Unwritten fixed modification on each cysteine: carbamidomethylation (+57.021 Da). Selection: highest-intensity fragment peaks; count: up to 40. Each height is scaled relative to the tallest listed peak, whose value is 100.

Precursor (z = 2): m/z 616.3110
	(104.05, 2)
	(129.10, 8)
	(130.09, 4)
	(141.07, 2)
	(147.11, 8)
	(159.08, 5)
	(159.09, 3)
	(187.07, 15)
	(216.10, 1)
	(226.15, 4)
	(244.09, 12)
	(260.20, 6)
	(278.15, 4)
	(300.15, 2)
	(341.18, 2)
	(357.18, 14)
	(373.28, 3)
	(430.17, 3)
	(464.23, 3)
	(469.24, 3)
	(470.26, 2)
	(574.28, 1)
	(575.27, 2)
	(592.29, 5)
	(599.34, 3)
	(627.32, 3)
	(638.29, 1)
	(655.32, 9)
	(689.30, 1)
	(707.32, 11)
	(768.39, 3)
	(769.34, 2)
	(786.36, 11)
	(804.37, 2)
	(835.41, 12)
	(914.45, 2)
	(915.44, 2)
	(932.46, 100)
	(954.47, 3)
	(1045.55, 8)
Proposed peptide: GEIPKDQWMK
Confidence: very strong, 99%
Formula: C55H86N14O16S; Monoisotopic mass: 1230.6067 Da; Error: +0.6 ppm; Share of listed intensity explained: 87%; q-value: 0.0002; Order not fixed by the main ion series: G1-E2
Explained peaks: 104.05 imm. M | 129.10 y1-H2O | 130.09 y1-NH3 | 147.11 y1 | 159.08 a2 | 159.09 imm. W | 187.07 b2 | 216.10 int. DQ-CO | 226.15 int. PK | 244.09 int. DQ | 278.15 y2 | 300.15 b3 | 341.18 int. PKD | 430.17 int. DQW | 464.23 y3 | 469.24 int. PKDQ | 574.28 y4-H2O | 575.27 y4-NH3 | 592.29 y4 | 655.32 int. PKDQW | 689.30 y5-H2O | 707.32 y5 | 768.39 b7 | 786.36 int. PKDQWM | 835.41 y6 | 914.45 y7-H2O | 915.44 y7-NH3 | 932.46 y7 | 954.47 b8 | 1045.55 y8

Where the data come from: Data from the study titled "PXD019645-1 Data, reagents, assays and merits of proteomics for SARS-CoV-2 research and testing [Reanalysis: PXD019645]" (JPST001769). Proteins were digested with trypsin. Data were collected on Orbitrap Fusion Lumos.